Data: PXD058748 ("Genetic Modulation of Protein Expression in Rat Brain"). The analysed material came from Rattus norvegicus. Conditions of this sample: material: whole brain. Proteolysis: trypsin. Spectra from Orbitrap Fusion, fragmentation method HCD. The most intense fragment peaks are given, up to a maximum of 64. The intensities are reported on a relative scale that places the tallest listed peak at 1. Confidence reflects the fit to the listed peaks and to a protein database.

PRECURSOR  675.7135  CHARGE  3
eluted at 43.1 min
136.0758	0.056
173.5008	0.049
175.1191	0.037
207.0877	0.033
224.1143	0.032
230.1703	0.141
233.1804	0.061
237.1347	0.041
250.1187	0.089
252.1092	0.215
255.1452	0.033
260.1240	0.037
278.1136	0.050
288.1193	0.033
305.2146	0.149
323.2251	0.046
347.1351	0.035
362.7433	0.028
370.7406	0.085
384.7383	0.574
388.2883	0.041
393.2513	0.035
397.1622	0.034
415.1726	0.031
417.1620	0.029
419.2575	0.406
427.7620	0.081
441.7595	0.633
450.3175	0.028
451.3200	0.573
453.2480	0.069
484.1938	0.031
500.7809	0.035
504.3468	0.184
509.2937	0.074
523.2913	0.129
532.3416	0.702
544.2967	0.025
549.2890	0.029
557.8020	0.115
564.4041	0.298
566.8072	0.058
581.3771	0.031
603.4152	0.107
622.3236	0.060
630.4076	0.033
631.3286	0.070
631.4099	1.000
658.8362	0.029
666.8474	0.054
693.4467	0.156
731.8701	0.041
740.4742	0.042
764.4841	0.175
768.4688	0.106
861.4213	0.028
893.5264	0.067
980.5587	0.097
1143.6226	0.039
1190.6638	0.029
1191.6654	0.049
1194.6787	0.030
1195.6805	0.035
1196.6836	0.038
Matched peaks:
451.3200 → y1
564.4041 → y2
693.4467 → y3
764.4841 → y4
893.5264 → y5
980.5587 → y6
1143.6226 → y7
419.2575 → b1
532.3416 → b2
631.4099 → b3
768.4688 → b4
384.7383 → b4^2+
441.7595 → b5^2+
523.2913 → b6^2+
566.8072 → b7^2+
631.3286 → b8^2+
666.8474 → b9^2+
557.8020 → b7-H2O^2+
622.3236 → b8-H2O^2+
504.3468 → a2
603.4152 → a3
740.4742 → a4
224.1143 → int. HN-CO
237.1347 → int. VH
250.1187 → int. NY-CO
252.1092 → int. HN
278.1136 → int. NY
288.1193 → int. SEA
415.1726 → int. HNY
417.1620 → int. SEAE
136.0758 → immonium Y
305.2146 → cleaved tag
Top hit: [+304.2071]-NIVHNYSEAEIK[+304.2071] (0.99)
Chemical formula: C78[13C]14H147N19[15N]4O27; Error: -0.1 ppm; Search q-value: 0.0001; Neutral mass: 2024.119 Da; Stretches of unproven order: none